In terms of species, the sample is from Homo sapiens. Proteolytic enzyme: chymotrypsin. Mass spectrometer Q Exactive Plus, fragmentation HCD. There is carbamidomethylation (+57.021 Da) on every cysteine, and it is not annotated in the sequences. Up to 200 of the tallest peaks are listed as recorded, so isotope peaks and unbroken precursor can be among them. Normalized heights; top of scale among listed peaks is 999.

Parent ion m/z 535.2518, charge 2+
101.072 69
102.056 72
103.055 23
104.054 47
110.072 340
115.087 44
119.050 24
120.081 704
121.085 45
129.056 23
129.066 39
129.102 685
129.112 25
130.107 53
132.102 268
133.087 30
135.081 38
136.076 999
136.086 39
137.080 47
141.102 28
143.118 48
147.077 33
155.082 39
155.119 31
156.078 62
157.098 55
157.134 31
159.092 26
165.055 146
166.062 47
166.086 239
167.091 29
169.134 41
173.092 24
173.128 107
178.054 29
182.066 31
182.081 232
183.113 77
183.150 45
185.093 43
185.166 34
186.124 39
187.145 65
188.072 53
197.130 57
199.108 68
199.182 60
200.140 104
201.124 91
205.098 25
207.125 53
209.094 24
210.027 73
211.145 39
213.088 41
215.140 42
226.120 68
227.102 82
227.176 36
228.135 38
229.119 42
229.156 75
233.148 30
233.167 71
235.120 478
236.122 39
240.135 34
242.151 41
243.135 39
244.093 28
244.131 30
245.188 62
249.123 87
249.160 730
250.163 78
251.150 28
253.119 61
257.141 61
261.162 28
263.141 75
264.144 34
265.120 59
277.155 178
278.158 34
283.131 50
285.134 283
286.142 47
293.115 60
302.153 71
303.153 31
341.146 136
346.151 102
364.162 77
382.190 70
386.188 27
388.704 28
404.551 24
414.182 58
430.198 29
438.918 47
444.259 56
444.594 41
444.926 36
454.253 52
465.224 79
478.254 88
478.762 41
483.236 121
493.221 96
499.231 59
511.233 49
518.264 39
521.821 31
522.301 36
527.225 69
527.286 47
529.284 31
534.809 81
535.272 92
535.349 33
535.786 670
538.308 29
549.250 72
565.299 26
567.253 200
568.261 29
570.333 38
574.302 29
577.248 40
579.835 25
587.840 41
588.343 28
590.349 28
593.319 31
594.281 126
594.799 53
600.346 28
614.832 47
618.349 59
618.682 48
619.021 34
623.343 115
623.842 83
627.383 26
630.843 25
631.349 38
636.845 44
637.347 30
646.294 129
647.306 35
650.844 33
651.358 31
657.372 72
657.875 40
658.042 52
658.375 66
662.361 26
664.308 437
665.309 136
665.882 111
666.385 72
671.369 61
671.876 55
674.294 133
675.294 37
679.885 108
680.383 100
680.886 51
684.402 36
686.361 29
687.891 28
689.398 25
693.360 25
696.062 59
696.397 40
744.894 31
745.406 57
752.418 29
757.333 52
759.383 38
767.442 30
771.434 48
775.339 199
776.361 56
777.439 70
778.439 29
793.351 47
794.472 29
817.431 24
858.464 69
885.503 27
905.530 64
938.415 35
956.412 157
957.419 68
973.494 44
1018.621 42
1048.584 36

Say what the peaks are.
y1 at 182.08; y2 at 283.13; y3 at 430.20; y4 at 567.25; y5 at 664.31; y6 at 793.35; y7 at 956.41; b2 at 277.16; y2-H2O at 265.12; y4-H2O at 549.25; y5-H2O at 646.29; y6-H2O at 775.34; a2 at 249.16; int EPH-H2O at 346.15; int EPH at 364.16; int PHF at 382.19; int PHFT at 483.24; int EPHF at 511.23; int YEPH at 527.23; E immonium at 102.06; H immonium at 110.07; F immonium at 120.08; Y immonium at 136.08; F immonium isotope at 121.09; Y immonium isotope at 137.08; a2 isotope at 250.16; b2 isotope at 278.16; y4 isotope at 568.26; y5 isotope at 665.31; y7 isotope at 957.42

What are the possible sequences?
IYEPHFTY
Estimated confidence: high
Close rivals: none